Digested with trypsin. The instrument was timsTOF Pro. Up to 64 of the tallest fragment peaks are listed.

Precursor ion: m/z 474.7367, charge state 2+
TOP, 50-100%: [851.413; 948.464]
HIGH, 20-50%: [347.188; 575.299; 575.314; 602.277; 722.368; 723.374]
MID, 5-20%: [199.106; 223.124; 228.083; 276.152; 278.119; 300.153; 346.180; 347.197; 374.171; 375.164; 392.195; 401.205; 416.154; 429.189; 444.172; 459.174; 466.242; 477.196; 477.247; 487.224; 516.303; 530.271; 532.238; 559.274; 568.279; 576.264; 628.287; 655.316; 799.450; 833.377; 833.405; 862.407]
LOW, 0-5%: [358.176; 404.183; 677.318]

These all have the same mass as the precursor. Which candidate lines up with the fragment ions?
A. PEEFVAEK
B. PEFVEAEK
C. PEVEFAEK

B = PEFVEAEK. Count the b and y ions that match: 5 for A, 7 for B and 5 for C.

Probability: 98%
Peak labels: 276.152 is y2 | 347.188 is y3 | 575.299 is y5 | 722.368 is y6 | 851.413 is y7 | 374.171 is b3 | 602.277 is b5 | 833.405 is y7-H2O | 655.316 is b6-H2O | 199.106 is a2 | 346.180 is a3 | 948.464 is precursor | 300.153 is int(VEA)